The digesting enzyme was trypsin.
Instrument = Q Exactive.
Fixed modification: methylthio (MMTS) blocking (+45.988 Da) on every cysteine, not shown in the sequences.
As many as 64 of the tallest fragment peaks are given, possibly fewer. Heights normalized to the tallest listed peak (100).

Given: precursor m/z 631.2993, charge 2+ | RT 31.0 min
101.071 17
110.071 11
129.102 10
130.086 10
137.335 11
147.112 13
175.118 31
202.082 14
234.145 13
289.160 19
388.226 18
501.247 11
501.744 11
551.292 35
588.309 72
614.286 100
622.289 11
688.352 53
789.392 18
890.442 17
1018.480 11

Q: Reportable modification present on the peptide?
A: Modifications to report: none.

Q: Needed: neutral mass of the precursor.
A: With 1.00728 as the proton mass, (m/z − 1.00728) × 2 = 1260.584 Da.

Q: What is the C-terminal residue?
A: Arginine, symbol R.

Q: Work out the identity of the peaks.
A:
m/z 175.118: y1
m/z 289.160: y3
m/z 388.226: y4
m/z 551.292: y5
m/z 688.352: y6
m/z 789.392: y7
m/z 890.442: y8
m/z 1018.480: y9
m/z 501.247: y9-NH3++
m/z 622.289: prec-H2O++
m/z 101.071: imm(Q)
m/z 110.071: imm(H)

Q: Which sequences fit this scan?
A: ENQTTHYVGGR 0.99

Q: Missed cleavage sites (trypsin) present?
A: No site was missed.

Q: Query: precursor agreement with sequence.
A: Error in ppm: -0.5 (calculated m/z 631.2996).

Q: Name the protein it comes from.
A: NAD(P)H-hydrate epimerase (NNR1, P40165), residues 210 to 220.